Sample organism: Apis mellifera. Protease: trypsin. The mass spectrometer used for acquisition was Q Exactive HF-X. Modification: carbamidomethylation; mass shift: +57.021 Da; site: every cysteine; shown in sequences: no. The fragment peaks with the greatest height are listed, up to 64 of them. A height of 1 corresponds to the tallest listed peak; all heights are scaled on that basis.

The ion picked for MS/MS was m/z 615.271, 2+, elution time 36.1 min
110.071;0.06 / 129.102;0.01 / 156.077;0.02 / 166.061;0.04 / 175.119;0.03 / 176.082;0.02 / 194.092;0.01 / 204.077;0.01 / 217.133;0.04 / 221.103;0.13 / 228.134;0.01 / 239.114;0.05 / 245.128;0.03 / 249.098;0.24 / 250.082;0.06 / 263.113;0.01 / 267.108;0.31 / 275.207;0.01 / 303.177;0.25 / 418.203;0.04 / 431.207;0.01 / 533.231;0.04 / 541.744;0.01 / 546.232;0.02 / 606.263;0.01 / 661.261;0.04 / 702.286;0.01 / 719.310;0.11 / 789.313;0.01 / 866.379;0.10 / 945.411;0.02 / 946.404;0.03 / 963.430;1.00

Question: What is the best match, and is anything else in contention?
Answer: EHPFWDDQR
Reliability: very high
Close rivals: n/a

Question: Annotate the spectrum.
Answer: imm. H (110.071), y_1 (175.119), int. PF-28 (217.133), a_2 (239.114), int. PF (245.128), b_2-18 (249.098), b_2 (267.108), y_2 (303.177), y_3 (418.203), int. PFW (431.207), y_4 (533.231), y_8-18^2 (541.744), int. PFWD (546.232), precursor-18^2 (606.263), int. PFWDD (661.261), y_5-17 (702.286), y_5 (719.310), y_6 (866.379), y_7-18 (945.411), y_7-17 (946.404), y_7 (963.430)

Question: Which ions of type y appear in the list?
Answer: y1, y2, y3, y4, y5, y6 and y7.

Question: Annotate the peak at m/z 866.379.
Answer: m/z 866.379 is identified as y_6, representing the last 6 residues (FWDDQR), charge 1+.

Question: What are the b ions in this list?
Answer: b2.